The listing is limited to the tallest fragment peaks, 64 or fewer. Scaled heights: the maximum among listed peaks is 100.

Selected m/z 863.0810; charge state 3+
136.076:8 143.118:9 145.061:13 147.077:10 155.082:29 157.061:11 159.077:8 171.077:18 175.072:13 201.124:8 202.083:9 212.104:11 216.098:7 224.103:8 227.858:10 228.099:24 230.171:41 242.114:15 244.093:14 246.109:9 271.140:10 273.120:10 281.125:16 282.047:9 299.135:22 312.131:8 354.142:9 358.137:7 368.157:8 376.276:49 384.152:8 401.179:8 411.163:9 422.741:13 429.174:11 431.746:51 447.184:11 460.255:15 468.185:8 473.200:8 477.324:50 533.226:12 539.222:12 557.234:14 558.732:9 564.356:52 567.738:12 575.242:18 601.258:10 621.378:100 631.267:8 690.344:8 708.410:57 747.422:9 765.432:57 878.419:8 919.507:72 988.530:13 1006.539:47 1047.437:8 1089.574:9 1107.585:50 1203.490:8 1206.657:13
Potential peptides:
- SSSGGAGASTGSGTSSAAVTSGPGSGSTK[TMT6plex] (secure)
Mods: a TMT 6/10/11-plex tag on K29; Formula: C98[13C]4H172N31[15N]O46; Monoisotopic mass: 2586.2208 Da; Mass error: +0.1 ppm; Matched intensity: 81%; Protein match: Homeotic protein female sterile (fs(1)h, P13709); Species: Drosophila melanogaster; Neutral mass: 2586.221 Da
Matched peaks:
136.076 8 none
143.118 9 none
145.061 13 internal SG
147.077 10 a2
155.082 29 internal GP
157.061 11 b2-18
159.077 8 internal AS
171.077 18 none
175.072 13 b2
201.124 8 internal VT
202.083 9 internal SGG
212.104 11 internal GPG
216.098 7 internal GAS
224.103 8 internal SGP-18
227.858 10 none
228.099 24 internal STG-18
230.171 41 cleaved tag
242.114 15 internal SGP
244.093 14 b3-18
246.109 9 internal STG
271.140 10 none
273.120 10 internal SGGA
281.125 16 none
282.047 9 none
299.135 22 internal SGPG
312.131 8 none
354.142 9 none
358.137 7 b5-18
368.157 8 none
376.276 49 y1
384.152 8 none
401.179 8 none
411.163 9 none
422.741 13 y7-18(2+)
429.174 11 b6-18
431.746 51 y7(2+)
447.184 11 b6
460.255 15 y8(2+)
468.185 8 none
473.200 8 none
477.324 50 y2
533.226 12 none
539.222 12 none
557.234 14 b8-18
558.732 9 none
564.356 52 y3
567.738 12 none
575.242 18 b8
601.258 10 none
621.378 100 y4
631.267 8 none
690.344 8 none
708.410 57 y5
747.422 9 y6-18
765.432 57 y6
878.419 8 none
919.507 72 y8
988.530 13 y9-18
1006.539 47 y9
1047.437 8 b14-18
1089.574 9 y10-18
1107.585 50 y10
1203.490 8 none
1206.657 13 y11

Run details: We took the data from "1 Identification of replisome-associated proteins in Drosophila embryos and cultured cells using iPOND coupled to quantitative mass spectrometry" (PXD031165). Sample origin: Drosophila melanogaster. Experimental condition: extract: iPOND streptavidin pull-down of EdU-labelled nascent chromatin; multiplexed conditions: EdU pulse and thymidine chase replicates. Protein digestion was performed with trypsin. Acquired with HCD fragmentation.